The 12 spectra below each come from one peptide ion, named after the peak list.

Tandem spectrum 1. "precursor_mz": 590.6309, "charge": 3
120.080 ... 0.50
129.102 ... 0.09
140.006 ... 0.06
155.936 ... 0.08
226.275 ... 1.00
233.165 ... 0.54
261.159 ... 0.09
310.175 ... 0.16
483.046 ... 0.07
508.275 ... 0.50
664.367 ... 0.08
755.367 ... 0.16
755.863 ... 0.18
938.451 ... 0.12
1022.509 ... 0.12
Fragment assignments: 120.080 is Imm-F, 129.102 is y1-H2O, 233.165 is a2, 261.159 is b2, 310.175 is y2, 508.275 is y4, 664.367 is y6, 755.367 is y14 2+, 755.863 is y14 2+ isotope, 1022.509 is y10
Suggested sequence: LFPDM[Oxidation]KTDAAGVPTYK, probability 90%
Precursor mass error: +0.2 ppm | Protein's organism: Chlamydomonas reinhardtii | Neutral mass: 1768.871 Da

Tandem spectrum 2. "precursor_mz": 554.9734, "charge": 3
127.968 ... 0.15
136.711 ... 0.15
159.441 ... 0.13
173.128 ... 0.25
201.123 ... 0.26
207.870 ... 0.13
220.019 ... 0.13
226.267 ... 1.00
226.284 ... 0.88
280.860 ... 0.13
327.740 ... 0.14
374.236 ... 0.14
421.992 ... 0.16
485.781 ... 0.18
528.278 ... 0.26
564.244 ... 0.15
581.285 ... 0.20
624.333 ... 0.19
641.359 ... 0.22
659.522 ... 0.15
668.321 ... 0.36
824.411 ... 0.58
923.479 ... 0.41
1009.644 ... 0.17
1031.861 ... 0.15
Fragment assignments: 173.128 is a2, 201.123 is b2, 528.278 is b5, 581.285 is y5, 624.333 is b6-NH3, 641.359 is b6, 668.321 is y6, 824.411 is y8, 923.479 is y9
Suggested sequence: SLVNNLVVGVSTGFEK, probability 90%
Precursor mass error: -0.3 ppm | Protein's organism: Chlamydomonas reinhardtii | Neutral mass: 1661.898 Da

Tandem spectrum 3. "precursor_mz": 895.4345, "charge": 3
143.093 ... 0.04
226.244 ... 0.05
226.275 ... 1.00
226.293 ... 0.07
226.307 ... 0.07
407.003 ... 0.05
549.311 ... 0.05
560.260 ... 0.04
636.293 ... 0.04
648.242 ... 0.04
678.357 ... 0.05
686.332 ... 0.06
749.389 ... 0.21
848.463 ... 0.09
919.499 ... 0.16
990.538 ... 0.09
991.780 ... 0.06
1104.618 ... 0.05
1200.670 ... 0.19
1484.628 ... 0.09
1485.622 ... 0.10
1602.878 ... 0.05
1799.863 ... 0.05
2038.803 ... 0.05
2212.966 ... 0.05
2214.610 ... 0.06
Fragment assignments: 549.311 is y4, 678.357 is y5, 749.389 is y6, 848.463 is y7, 919.499 is y8, 990.538 is y9, 1200.670 is y11, 1484.628 is b16, 1485.622 is b16 isotope
Suggested sequence: GGRPTSEPSAAGDDADPLAAVAELNFR, probability 90%
Precursor mass error: -0.8 ppm | Protein's organism: Chlamydomonas reinhardtii | Neutral mass: 2683.282 Da

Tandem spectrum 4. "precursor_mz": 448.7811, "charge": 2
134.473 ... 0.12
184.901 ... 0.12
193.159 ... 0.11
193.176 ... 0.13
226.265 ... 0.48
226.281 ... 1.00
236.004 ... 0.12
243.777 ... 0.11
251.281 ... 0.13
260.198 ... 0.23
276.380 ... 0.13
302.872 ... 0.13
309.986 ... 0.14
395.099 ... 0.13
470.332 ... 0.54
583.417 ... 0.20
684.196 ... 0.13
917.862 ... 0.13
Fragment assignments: 260.198 is y2, 470.332 is y4, 583.417 is y5
Suggested sequence: ANQLPLIK, probability 90%
Precursor mass error: -1.6 ppm | Protein's organism: Chlamydomonas reinhardtii | Neutral mass: 895.548 Da

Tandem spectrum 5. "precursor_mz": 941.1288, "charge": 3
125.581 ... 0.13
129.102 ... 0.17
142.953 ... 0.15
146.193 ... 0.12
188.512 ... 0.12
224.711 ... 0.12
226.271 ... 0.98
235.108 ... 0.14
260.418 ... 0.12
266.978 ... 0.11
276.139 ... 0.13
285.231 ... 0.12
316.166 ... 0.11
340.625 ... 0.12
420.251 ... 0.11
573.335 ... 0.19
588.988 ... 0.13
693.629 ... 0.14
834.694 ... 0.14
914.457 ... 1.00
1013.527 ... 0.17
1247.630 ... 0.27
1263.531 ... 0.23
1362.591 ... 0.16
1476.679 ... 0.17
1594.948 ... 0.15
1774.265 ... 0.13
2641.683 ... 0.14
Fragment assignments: 235.108 is a2, 573.335 is y5, 914.457 is y8, 1013.527 is y9, 1247.630 is y11, 1263.531 is b11, 1362.591 is b12
Suggested sequence: DFDSQIKPC[Carbamidomethyl]DGVLVFSVPEDVAVER, probability 90%
Precursor mass error: +0.2 ppm | Protein's organism: Chlamydomonas reinhardtii | Neutral mass: 2820.365 Da

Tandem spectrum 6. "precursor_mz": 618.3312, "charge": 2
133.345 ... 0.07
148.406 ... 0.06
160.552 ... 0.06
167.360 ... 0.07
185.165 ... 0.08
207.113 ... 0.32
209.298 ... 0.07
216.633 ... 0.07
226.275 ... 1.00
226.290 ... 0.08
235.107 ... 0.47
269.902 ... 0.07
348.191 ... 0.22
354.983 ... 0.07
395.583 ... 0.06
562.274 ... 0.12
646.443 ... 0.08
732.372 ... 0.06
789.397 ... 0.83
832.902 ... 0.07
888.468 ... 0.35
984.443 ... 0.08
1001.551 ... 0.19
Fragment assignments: 207.113 is a2, 235.107 is b2, 348.191 is b3, 562.274 is y5, 732.372 is y7, 789.397 is y8, 888.468 is y9, 1001.551 is y10
Suggested sequence: SFLVGGLGSWGR, probability 90%
Precursor mass error: +1.6 ppm | Protein's organism: Chlamydomonas reinhardtii | Neutral mass: 1234.648 Da

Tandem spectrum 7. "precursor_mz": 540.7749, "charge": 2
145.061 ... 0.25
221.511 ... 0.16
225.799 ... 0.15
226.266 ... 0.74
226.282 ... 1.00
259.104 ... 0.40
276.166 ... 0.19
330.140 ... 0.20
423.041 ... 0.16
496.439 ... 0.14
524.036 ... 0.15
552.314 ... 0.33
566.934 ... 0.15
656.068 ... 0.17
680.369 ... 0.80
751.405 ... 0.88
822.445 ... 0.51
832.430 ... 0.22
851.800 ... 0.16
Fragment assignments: 145.061 is b2, 259.104 is b3, 276.166 is y2, 330.140 is b4, 552.314 is y4, 680.369 is y5, 751.405 is y6, 822.445 is y7
Suggested sequence: SGNAAQYITR, probability 99%
Precursor mass error: -0.7 ppm | Neutral mass: 1079.535 Da

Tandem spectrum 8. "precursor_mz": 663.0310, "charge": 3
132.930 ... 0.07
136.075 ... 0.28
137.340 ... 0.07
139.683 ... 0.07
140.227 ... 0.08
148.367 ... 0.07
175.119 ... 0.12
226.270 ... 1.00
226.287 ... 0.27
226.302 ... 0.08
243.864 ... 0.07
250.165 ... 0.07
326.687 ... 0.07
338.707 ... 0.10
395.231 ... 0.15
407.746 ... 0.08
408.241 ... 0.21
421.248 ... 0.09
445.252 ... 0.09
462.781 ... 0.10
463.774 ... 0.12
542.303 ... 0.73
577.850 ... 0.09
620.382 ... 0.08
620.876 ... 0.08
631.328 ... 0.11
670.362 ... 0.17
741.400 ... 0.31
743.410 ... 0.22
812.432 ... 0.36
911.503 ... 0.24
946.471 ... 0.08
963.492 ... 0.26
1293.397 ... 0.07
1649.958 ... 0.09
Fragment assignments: 136.075 is Imm-Y, 175.119 is y1, 445.252 is y4, 542.303 is y5, 670.362 is y6, 741.400 is y7, 743.410 is b7, 812.432 is y8, 911.503 is y9, 946.471 is b9-NH3, 963.492 is b9
Suggested sequence: M[Oxidation]NALLALYGIVAAQPAAQR, probability 99%
Precursor mass error: -0.5 ppm | Protein's organism: Chlamydomonas reinhardtii | Neutral mass: 1986.071 Da

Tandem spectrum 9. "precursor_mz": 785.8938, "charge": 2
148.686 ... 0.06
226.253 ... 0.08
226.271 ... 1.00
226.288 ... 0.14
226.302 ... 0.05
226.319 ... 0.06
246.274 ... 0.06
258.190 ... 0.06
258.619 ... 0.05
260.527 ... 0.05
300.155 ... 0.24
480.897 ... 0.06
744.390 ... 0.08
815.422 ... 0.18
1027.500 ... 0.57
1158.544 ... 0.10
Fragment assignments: 300.155 is b3, 744.390 is y6, 815.422 is y7, 1027.500 is y9, 1158.544 is y10
Suggested sequence: GELLMPDAPETIER, probability 90%
Precursor mass error: +1.4 ppm | Protein's organism: Chlamydomonas reinhardtii | Neutral mass: 1569.773 Da

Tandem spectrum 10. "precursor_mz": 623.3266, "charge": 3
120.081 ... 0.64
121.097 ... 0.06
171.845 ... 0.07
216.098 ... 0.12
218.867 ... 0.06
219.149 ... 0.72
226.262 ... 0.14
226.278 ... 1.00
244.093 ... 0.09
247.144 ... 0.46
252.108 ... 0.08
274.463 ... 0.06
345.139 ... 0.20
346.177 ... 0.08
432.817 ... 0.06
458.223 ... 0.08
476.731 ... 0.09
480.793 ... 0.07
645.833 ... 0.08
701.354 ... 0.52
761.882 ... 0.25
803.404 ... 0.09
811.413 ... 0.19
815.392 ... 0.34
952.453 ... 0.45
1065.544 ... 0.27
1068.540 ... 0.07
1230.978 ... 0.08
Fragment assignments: 120.081 is Imm-F, 216.098 is internal TN, 219.149 is a2, 244.093 is internal NE, 247.144 is b2, 252.108 is internal HN, 345.139 is internal TNE, 458.223 is internal TNEI, 476.731 is y8 2+, 701.354 is y6, 761.882 is y13 2+, 811.413 is y14 2+, 815.392 is y7, 952.453 is y8, 1065.544 is y9
Suggested sequence: VFVTNEIIHNPEVNSR, probability 90%
Precursor mass error: -0.4 ppm | Protein's organism: Chlamydomonas reinhardtii | Neutral mass: 1866.958 Da

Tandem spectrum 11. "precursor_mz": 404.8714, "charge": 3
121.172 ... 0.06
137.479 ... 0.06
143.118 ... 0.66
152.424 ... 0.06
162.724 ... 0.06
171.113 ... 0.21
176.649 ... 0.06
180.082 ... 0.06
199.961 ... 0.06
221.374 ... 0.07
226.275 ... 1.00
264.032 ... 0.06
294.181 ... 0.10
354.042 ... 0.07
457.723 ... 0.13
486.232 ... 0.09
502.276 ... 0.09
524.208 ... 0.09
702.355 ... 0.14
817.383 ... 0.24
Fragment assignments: 143.118 is a2, 171.113 is b2, 294.181 is y2, 457.723 is y8 2+, 486.232 is y9 2+, 502.276 is y4, 702.355 is y6, 817.383 is y7
Suggested sequence: GLAGPDAEAHFK, probability 99%
Precursor mass error: -0.9 ppm | Protein's organism: Chlamydomonas reinhardtii | Neutral mass: 1211.592 Da

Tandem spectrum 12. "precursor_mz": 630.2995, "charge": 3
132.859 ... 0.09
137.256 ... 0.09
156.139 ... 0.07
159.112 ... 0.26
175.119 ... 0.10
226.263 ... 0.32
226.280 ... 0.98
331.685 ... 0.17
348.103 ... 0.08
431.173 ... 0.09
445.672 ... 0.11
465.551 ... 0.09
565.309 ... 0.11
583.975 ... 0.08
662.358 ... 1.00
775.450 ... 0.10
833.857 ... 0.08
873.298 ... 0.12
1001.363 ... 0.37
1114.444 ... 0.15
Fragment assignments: 175.119 is y1, 331.685 is y5 2+, 565.309 is y4, 662.358 is y5, 775.450 is y6, 873.298 is b8, 1001.363 is b9, 1114.444 is b10
Suggested sequence: AGM[Oxidation]SHEEDQLIPNLYR, probability 90%
Precursor mass error: -1.0 ppm | Protein's organism: Chlamydomonas reinhardtii | Neutral mass: 1887.877 Da

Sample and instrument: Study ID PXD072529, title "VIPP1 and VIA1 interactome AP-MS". Organisms in this study: Synechocystis sp. PCC 6803 and Chlamydomonas reinhardtii. Digitonin lysis, anti-VIPP1 (Protein A Dynabeads) or anti-FLAG M2 immunoprecipitation, SDS-PAGE, in-gel reduction, alkylation and trypsin digestion; nano-LC C18 with Orbitrap Exploris 480 FAIMS DDA or Orbitrap Astral DIA. Experimental condition: extract: co-immunoprecipitation eluate, in-gel trypsin digest. Protein cleavage by trypsin. The method of fragmentation was HCD.